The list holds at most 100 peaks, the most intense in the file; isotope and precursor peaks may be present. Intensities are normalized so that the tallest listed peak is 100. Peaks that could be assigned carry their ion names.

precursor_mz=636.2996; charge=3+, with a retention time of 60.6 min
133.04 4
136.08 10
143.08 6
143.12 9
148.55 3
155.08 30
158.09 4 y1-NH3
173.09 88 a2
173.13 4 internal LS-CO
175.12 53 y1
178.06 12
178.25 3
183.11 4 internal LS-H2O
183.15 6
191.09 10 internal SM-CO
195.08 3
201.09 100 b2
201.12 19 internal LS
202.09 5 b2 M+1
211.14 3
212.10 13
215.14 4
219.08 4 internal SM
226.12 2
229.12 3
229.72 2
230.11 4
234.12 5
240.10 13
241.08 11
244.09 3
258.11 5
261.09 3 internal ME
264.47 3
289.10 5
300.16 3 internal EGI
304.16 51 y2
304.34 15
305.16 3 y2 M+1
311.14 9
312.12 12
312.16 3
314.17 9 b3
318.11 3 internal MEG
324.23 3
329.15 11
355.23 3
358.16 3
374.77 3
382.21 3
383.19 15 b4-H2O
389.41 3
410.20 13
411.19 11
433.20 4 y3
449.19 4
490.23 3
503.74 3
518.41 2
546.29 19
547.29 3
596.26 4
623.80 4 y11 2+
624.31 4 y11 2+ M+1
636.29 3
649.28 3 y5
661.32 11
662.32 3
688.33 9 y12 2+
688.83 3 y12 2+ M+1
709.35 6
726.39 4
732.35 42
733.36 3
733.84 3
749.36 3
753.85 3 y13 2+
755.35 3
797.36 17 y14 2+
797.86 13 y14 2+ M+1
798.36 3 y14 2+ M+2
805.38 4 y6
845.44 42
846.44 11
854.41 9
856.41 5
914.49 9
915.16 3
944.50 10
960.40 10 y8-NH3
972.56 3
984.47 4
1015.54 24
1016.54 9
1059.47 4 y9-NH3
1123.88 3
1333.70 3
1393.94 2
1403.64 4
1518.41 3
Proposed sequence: AELSMEGIVGDRSEEER, 99%
Chemical formula: C76H127N23O32S; Precursor mass error: +1.7 ppm; Matched intensity: 47%; Cleavages seen: 10 of 16; Cleavage: one end was not made by the enzyme; Order taken from the database: A1-E2, G7-D11, S13-E14

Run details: The sample was digested using trypsin. Acquisition was done on Q Exactive.